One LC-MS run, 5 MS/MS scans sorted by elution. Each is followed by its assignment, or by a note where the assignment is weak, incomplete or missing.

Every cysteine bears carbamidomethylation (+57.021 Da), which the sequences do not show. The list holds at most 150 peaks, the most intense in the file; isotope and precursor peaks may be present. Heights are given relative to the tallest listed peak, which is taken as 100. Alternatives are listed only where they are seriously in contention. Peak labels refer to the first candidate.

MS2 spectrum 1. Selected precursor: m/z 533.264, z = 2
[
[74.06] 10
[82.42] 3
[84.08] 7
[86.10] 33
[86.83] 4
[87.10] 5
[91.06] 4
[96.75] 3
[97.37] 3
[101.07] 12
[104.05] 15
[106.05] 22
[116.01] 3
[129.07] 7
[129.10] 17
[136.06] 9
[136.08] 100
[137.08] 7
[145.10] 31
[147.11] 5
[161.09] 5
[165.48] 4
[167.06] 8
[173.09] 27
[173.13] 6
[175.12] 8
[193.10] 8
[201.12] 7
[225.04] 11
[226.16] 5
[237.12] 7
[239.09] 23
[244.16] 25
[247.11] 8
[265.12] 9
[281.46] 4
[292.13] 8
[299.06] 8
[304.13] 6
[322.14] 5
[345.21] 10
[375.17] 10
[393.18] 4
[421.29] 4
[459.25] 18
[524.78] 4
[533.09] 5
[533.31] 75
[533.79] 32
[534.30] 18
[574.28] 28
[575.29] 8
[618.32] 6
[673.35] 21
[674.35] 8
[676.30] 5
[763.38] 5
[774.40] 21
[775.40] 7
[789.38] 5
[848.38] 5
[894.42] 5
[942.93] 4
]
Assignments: 74.06 is imm T, 84.08 is imm K-NH3, 101.07 is a2, 129.07 is b2, 129.10 is y1-H2O, 136.08 is imm Y, 137.08 is imm Y isotope, 147.11 is y1, 173.13 is TV-CO internal, 201.12 is TV internal, 226.16 is y2-H2O, 237.12 is YT-CO internal, 244.16 is y2, 247.11 is YT-H2O internal, 265.12 is YT internal, 292.13 is b3, 304.13 is GYT-H2O internal, 322.14 is GYT internal, 345.21 is y3, 375.17 is b4-H2O, 393.18 is b4, 459.25 is y4, 574.28 is y5, 575.29 is y5 isotope, 673.35 is y6, 674.35 is y6 isotope, 774.40 is y7, 775.40 is y7 isotope
Possible sequences:
  AGYTVN[+0.9840]NTPK (confidence 0.95)
  AGYTVNN[+0.9840]TPK (confidence 0.05)
Localization is not certain.

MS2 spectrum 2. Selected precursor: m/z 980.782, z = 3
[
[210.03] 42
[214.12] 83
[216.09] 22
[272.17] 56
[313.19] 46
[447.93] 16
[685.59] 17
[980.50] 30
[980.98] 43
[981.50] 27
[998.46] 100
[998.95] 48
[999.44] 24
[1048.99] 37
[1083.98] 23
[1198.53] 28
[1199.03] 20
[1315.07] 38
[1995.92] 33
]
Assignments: 214.12 is b2, 272.17 is y2, 313.19 is b3, 998.46 is y17++, 998.95 is y17++ isotope, 1048.99 is y18++, 1198.53 is y21++, 1199.03 is y21++ isotope, 1995.92 is y17
Possible sequences:
  NVVTMNNATPN[+0.9840]NASQESSKMCLFEPR (confidence 0.25)
  NVVTMNNATPNN[+0.9840]ASQESSKMCLFEPR (confidence 0.20)
  other (confidence 0.55)
Localization is not certain.

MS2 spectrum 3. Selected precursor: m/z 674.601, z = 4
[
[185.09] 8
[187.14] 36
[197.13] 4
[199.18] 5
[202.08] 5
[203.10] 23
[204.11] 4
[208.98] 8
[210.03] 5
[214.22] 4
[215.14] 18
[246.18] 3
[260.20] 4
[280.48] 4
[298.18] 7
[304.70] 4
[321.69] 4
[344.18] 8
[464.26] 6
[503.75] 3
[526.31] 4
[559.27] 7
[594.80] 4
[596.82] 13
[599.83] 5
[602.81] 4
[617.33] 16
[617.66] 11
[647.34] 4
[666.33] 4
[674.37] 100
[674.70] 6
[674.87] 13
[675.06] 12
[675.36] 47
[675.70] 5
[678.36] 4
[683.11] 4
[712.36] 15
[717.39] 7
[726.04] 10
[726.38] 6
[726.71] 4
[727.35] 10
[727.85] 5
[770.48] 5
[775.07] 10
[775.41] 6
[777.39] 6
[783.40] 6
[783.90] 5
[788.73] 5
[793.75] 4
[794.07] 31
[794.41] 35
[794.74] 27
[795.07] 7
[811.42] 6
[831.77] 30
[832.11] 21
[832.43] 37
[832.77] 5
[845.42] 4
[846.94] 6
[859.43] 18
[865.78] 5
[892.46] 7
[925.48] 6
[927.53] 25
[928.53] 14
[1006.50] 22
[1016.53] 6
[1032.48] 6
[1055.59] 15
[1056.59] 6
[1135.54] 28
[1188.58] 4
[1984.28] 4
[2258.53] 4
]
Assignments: 185.09 is b2-H2O, 203.10 is b2, 204.11 is b2 isotope, 298.18 is b3-H2O, 321.69 is y5-H2O++, 464.26 is y8++, 596.82 is y11++, 717.39 is y6, 726.04 is y22+++, 726.38 is y22+++ isotope, 726.71 is y22+++ 2nd isotope, 775.07 is y23+++, 775.41 is y23+++ isotope, 794.07 is y24+++, 794.41 is y24+++ isotope, 794.74 is y24+++ 2nd isotope, 795.07 is y24+++ 3rd isotope, 811.42 is y16++, 831.77 is y25+++, 832.11 is y25+++ isotope, 846.94 is y17++, 927.53 is y8, 928.53 is y8 isotope, 1016.53 is y20++, 1055.59 is y10, 1056.59 is y10 isotope, 1188.58 is b25-NH3++
Possible sequences:
  TTIGFGSPNKAGTN[+0.9840]GVHGAPLGEVERK (confidence 0.80)
  other (confidence 0.20)

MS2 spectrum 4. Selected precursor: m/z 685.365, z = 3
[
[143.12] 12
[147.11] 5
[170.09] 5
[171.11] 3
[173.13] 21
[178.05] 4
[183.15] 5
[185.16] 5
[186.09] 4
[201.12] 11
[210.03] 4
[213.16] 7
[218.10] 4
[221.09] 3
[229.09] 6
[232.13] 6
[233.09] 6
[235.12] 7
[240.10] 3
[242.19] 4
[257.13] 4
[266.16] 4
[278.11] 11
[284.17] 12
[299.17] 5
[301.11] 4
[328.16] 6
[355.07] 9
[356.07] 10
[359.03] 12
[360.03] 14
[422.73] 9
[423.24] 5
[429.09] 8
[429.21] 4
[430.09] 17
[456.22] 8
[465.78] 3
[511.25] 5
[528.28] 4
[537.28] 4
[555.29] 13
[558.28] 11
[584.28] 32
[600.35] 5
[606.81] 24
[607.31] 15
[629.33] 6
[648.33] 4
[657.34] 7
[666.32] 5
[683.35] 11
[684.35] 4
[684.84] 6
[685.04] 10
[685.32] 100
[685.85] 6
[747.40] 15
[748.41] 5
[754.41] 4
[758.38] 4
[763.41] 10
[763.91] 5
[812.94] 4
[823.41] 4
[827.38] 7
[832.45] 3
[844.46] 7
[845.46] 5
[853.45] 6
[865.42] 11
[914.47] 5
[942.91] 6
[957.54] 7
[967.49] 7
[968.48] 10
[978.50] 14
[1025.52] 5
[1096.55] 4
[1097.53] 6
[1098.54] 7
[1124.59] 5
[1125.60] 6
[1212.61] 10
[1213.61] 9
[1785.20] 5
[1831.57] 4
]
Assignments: 147.11 is y1, 266.16 is y2-H2O, 278.11 is b2, 284.17 is y2, 299.17 is GLQ internal, 301.11 is ENG internal, 422.73 is b7++, 456.22 is y4, 511.25 is PIENG internal, 537.28 is y5-H2O, 555.29 is y5, 600.35 is b5-H2O, 629.33 is b11++, 666.32 is y6-NH3, 683.35 is y6, 684.35 is y6 isotope, 747.40 is b6, 748.41 is b6 isotope, 844.46 is b7, 845.46 is b7 isotope, 853.45 is y8, 957.54 is b8, 967.49 is y9, 968.48 is y9 isotope, 1096.55 is y10
Possible sequences:
  YNLKVEPIENGLQVGDHK with an M+1 precursor (confidence 0.98)

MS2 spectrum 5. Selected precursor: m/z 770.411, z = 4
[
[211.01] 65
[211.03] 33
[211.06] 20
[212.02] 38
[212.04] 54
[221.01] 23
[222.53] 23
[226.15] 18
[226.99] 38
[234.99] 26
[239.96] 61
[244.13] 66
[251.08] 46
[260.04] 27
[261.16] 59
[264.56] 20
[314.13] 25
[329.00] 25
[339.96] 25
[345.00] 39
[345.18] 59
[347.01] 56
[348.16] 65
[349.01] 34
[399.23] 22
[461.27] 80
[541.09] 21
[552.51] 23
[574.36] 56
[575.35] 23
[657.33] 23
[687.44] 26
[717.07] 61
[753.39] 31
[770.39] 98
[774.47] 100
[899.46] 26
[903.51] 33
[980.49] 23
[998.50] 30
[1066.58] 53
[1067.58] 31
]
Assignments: 244.13 is b3, 261.16 is y2, 314.13 is PSE internal, 345.18 is b4, 461.27 is y4, 574.36 is y5, 687.44 is y6, 774.47 is y7, 903.51 is y8, 1066.58 is y9, 1067.58 is y9 isotope
Possible sequences:
  TAATPSEIGSTLIEAAKEAGIYESLLTVNK with an M+1 precursor (confidence 0.90)

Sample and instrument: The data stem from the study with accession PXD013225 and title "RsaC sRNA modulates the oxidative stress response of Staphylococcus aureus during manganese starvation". Source species: Staphylococcus aureus. The study examines how the atypical small RNA RsaC of Staphylococcus aureus controls the oxidative stress response, manganese import and nutritional immunity. Label-free proteomics compared cytoplasmic proteins of tested strains grown for 6 h in BHI or in manganese-depleted (chelex-treated) BHI with or without added MnCl2. Sample details: material: cytoplasmic proteins; method: label-free nanoLC-MS/MS. Proteolysis: trypsin.